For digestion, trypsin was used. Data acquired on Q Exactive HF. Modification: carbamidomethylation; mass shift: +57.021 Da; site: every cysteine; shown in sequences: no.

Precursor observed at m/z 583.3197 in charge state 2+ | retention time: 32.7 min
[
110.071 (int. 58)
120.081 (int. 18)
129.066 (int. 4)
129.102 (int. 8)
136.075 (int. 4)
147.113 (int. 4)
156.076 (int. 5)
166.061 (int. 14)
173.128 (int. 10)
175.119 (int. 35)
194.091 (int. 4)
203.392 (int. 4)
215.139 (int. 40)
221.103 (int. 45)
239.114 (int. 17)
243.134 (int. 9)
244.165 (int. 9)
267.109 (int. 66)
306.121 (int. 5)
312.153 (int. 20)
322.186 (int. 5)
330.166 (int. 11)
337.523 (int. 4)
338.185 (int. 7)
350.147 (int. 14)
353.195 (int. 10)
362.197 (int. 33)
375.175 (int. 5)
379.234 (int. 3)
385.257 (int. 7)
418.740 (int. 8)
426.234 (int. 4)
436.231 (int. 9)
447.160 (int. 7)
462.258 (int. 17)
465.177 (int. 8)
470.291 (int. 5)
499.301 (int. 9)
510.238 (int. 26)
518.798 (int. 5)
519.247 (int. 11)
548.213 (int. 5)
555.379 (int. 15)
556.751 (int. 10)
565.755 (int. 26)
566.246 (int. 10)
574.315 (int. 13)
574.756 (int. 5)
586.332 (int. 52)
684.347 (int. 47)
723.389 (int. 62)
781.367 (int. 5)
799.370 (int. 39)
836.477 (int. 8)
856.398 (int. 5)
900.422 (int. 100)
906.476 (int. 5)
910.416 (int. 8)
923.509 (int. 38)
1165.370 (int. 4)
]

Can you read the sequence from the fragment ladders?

A neutral mass of 1164.625 Da follows from the precursor at m/z 583.3197 with charge 2+.

The y series goes from the C-terminus, and its starting value is water plus a proton (19.018):
y1 175.119: +156.101 = R
y3 385.257: +210.138 = a gap consistent with L/I + P
y4 499.301: +114.044 = N
y5 586.332: +87.031 = S
y6 723.389: +137.057 = H
y7 836.477: +113.088 = L/I
y8 923.509: +87.032 = S
Between the last y ion and the whole peptide (MH+): 242.12 = a gap consistent with E + L/I, or K + N

b-ion series, N-terminus onward, starting at 1.007 (a proton):
b2 243.134: +242.127 = a gap consistent with E + L/I, or K + N
b3 330.166: +87.032 = S

Partial sequence: <gap 242.127>SLHSN<gap 210.138>R. Leu and Ile weigh the same, so both are written L.

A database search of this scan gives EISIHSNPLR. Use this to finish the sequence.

- EI: calculated 242.127, observed 242.127
- PL: calculated 210.137, observed 210.138
Calculated mass 1164.625 Da; observed 1164.625 Da.

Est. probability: 98%
Annotation:
175.119: y1
385.257: y3
499.301: y4
586.332: y5
723.389: y6
362.197: y6++
836.477: y7
418.740: y7++
923.509: y8
462.258: y8++
518.798: y9++
243.134: b2
330.166: b3
353.195: y6-H2O++
906.476: y8-NH3
312.153: b3-H2O
215.139: a2
574.315: precursor-H2O++
338.185: SIH internal
110.071: imm(H)
Looks chimeric with: EHTDTFNFR (2+), giving b2 267.109, y2 322.186, y3 436.231, y5 684.347, y6 799.370, y7 900.422